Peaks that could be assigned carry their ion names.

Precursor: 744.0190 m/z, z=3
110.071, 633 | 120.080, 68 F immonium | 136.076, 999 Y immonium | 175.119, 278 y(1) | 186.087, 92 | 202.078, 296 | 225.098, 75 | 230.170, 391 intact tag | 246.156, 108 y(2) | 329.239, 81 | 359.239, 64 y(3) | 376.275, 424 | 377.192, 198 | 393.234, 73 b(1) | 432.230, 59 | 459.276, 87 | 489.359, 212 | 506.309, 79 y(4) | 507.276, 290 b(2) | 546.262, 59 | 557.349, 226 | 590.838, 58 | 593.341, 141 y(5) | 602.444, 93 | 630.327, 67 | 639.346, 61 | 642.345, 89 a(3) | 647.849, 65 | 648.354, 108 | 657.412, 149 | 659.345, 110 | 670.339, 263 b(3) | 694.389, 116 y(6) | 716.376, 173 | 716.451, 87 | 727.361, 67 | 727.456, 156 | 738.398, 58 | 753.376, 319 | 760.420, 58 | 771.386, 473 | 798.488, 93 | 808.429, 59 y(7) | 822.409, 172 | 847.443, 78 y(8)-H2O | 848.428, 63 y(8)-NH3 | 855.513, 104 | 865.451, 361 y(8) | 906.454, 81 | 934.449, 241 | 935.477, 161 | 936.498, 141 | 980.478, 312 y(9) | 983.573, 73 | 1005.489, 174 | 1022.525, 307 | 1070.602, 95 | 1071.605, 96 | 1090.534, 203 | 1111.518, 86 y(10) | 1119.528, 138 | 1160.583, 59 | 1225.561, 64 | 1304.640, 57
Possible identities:
1. (tmt)-YNYVYAN(deam)MDGNTSFIAR at M+1: 0.75
2. anything else: 0.25
Measured neutral mass: 2229.035 Da (M+1 peak)

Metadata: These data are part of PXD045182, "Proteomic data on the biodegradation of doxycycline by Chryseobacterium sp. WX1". Species of origin: Chryseobacterium sp. P567. Digestion of the proteins employed trypsin. Fragment spectra were generated by HCD and measured on Orbitrap Exploris 480.